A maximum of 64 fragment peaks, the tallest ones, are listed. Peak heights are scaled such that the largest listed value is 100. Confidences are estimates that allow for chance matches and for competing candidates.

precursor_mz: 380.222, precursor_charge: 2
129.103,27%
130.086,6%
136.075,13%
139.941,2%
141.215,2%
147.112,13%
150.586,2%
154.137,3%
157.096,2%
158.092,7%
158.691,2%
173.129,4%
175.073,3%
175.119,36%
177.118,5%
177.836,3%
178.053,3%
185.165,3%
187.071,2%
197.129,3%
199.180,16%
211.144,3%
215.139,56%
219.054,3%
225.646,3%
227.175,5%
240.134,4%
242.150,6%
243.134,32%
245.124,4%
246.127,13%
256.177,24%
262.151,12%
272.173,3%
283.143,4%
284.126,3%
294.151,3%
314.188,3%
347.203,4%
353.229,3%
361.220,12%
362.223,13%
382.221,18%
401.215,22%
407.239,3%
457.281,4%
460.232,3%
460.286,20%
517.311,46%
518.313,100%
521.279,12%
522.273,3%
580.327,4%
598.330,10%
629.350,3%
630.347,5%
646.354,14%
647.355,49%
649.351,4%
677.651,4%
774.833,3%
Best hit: IEGVVSR (99%)
Theoretical neutral mass: 758.4287 Da
Backbone bonds with an ion: 6 of 6
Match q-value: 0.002
From protein: Large ribosomal subunit protein eL33 (rpl35a, Q55BN7)
Position in protein: 29-35
Peak identities:
y1-NH3+ 158.09
y1+ 175.12
a2+ 215.14
b2+ 243.13
y2-NH3+ 245.12
y2+ 262.15
y3+ 361.22
y4+ 460.29
y5+ 517.31
y6+ 646.35

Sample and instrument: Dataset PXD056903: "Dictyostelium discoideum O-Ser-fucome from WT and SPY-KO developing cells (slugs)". Origin (species): Dictyostelium discoideum. Experimental condition: strain: AX3; genotype: wild type; treatment: immunoprecipitation with anti-O-Ser-fucose antibody; extract: anti-FOS immunoprecipitate. The proteins were cleaved with trypsin. Setup: Q Exactive Plus, HCD.